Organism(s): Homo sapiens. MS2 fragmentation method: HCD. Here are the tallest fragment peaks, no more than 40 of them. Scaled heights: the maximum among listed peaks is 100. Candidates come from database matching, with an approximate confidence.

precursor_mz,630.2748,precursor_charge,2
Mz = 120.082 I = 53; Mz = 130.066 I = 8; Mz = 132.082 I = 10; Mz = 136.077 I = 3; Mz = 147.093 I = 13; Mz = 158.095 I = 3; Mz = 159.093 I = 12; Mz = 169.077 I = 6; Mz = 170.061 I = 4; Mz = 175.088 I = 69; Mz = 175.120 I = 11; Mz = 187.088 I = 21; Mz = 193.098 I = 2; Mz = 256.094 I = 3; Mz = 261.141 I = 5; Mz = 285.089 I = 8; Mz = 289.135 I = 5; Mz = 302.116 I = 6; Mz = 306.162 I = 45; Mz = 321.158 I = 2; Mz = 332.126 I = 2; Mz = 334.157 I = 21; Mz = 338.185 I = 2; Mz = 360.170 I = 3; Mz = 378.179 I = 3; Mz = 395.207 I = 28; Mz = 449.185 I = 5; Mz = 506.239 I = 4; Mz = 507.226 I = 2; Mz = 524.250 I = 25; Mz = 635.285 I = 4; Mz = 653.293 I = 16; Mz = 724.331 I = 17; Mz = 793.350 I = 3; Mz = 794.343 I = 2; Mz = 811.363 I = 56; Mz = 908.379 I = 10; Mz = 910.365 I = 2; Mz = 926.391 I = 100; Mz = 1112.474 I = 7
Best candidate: FWDSAEEGYR, firm, 99%
Modified residues: none
Mass error: +7.6 ppm
Precursor neutral mass: 1258.535 Da
Order taken from the database: none
Ion assignments:
120.082: imm. F
136.077: imm. Y
158.095: y(1)-NH3
159.093: imm. W
175.120: y(1)
302.116: int. WD
306.162: a(2)
321.158: y(2)-NH3
334.157: b(2)
338.185: y(2)
378.179: y(3)-NH3
395.207: y(3)
449.185: b(3)
506.239: y(4)-H2O
507.226: y(4)-NH3
524.250: y(4)
635.285: y(5)-H2O
653.293: y(5)
724.331: y(6)
793.350: y(7)-H2O
794.343: y(7)-NH3
811.363: y(7)
908.379: y(8)-H2O
926.391: y(8)
1112.474: y(9)